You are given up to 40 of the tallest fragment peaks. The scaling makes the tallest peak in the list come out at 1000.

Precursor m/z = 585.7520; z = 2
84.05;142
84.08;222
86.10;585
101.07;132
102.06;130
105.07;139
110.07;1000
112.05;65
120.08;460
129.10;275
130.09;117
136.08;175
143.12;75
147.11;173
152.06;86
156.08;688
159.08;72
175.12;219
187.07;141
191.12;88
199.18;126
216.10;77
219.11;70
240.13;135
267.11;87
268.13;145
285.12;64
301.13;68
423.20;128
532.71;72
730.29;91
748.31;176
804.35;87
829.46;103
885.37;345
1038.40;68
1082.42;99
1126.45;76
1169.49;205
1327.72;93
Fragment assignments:
m/z 110.07: immonium H
m/z 156.08: y(1)
m/z 885.37: y(7)
m/z 748.31: y(6)
m/z 136.08: immonium Y
m/z 268.13: b(3)-H2O
m/z 84.05: immonium E-H2O
m/z 187.07: b(2)
m/z 102.06: immonium E
m/z 423.20: b(4)
m/z 730.29: y(6)-H2O
m/z 267.11: y(2)-H2O
m/z 159.08: a(2)
m/z 301.13: int(HY)
m/z 285.12: y(2)
Candidate peptides: {"DAVHYGGWEH": "confident"}
Chemical formula: C53H67N15O16 | Monoisotopic mass: 1169.4890 Da | Error: +0.4 ppm | Backbone bonds with an ion: 5 of 9 | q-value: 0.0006 | Measured neutral mass: 1169.489 Da | Order taken from the database: D1-A2, Y5-W8

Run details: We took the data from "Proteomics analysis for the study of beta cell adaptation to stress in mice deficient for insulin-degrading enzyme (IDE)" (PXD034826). This sample is of Mus musculus origin. Recorded for this sample: strain: NOD; material: pancreatic islets. Protein cleavage by trypsin. Measured on timsTOF. The peak lists were processed by MaxQuant, which moves fragments of known charge to their 1+ m/z.